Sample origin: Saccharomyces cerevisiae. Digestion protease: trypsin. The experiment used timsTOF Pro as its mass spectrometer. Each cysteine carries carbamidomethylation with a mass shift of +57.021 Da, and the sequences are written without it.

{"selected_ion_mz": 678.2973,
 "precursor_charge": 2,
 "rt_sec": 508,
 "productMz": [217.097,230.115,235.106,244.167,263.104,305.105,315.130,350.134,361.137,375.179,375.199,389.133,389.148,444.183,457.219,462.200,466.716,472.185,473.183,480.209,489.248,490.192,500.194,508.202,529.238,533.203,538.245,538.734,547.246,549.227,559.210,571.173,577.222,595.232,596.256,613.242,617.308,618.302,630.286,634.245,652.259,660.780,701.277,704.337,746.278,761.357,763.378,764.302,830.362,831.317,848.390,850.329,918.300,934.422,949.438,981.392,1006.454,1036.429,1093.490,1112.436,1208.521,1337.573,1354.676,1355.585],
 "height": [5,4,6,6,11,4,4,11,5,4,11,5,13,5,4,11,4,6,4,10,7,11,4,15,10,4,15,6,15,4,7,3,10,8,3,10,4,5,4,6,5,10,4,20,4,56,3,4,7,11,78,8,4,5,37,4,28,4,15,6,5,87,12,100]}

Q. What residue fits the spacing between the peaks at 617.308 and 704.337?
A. The interval measures 87.029 and matches serine (S), residue mass 87.032.

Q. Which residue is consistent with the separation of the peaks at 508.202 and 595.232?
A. The spacing of 87.030 matches serine (S), whose residue mass is 87.032.

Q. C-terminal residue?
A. K, that is, lysine.

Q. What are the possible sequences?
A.
1. FDSGTSGSQNMPK (confidence 0.99)

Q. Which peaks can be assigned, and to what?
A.
m/z 1355.585: prec
m/z 848.390: y8
m/z 761.357: y7
m/z 949.438: y9
m/z 1006.454: y10
m/z 704.337: y6
m/z 538.245: y11-H2O++
m/z 508.202: b5
m/z 1093.490: y11
m/z 547.246: y11++
m/z 389.148: b4-H2O
m/z 375.199: y3
m/z 263.104: b2
m/z 490.192: b5-H2O
m/z 350.134: b3
m/z 577.222: b6-H2O
m/z 480.209: a5
m/z 595.232: b6
m/z 850.329: b9-NH3
m/z 489.248: y4
m/z 235.106: a2
m/z 538.734: y11-NH3++
m/z 244.167: y2
m/z 1112.436: b11
m/z 634.245: b7-H2O
m/z 361.137: int DSGT
m/z 652.259: b7
m/z 1208.521: y12
m/z 617.308: y5
m/z 981.392: b10
m/z 466.716: y9-NH3++
m/z 596.256: y12-NH3++

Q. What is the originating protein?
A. Protein HBT1 (HBT1, Q07653), residues 511 to 523.

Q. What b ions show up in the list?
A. b2, b3, b5, b6, b7, b10 and b11.

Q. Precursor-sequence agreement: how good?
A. Computed m/z 678.2984, giving -1.7 ppm error.